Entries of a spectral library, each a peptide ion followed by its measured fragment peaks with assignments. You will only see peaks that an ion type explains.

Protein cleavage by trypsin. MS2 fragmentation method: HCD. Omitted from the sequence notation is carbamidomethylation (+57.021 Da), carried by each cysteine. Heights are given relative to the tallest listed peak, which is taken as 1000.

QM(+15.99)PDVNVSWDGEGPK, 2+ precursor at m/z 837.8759
129.102 = 226 = y_1-18
213.087 = 890 = int PD
258.091 = 239 = b_2-18
259.075 = 430 = b_2-17
276.101 = 865 = b_2
284.161 = 208 = y_3-17
301.187 = 512 = y_3
426.198 = 448 = int PDVN
471.155 = 209 = b_4-17
487.250 = 859 = y_5
602.277 = 185 = y_6
788.355 = 208 = y_7
875.390 = 965 = y_8
974.459 = 206 = y_9
1088.498 = 759 = y_10
1382.633 = 164 = y_13-17
1399.656 = 1000 = y_13
Reliability: 0.99

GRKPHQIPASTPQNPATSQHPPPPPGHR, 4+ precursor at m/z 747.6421
110.072 = 190 = Imm-H
141.102 = 49 = int PA-28
169.098 = 100 = int PA
175.119 = 144 = y_1
226.119 = 88 = int PQ
235.119 = 70 = int PH
256.130 = 28 = int PAS
330.683 = 65 = y_6^2
340.163 = 127 = int PQN
342.226 = 42 = b_3
344.189 = 74 = b_6-17^2
352.702 = 120 = b_6^2
379.209 = 134 = y_7^2
400.731 = 78 = b_7-17^2
401.229 = 79 = b_7-17^2+i
409.244 = 378 = b_7^2
427.736 = 250 = y_8^2
466.255 = 29 = y_4
563.306 = 100 = y_5
576.337 = 60 = b_5
578.323 = 51 = b_11-18^2
587.330 = 45 = b_11^2
622.295 = 105 = int PATSQH
660.360 = 218 = y_6
699.885 = 29 = b_13^2
704.396 = 115 = b_6
738.383 = 161 = y_14^2
756.907 = 27 = b_14^2
757.411 = 424 = y_7
789.486 = 259 = a_7
795.399 = 64 = y_15^2
817.480 = 348 = b_7
854.464 = 1000 = y_8
907.958 = 242 = y_17^2
991.524 = 123 = y_9
1001.993 = 55 = y_19^2
1086.045 = 164 = y_21^2
1145.658 = 61 = a_11
1155.637 = 71 = b_11-18
1173.652 = 77 = b_11
1475.750 = 64 = y_14
Reliability: 0.99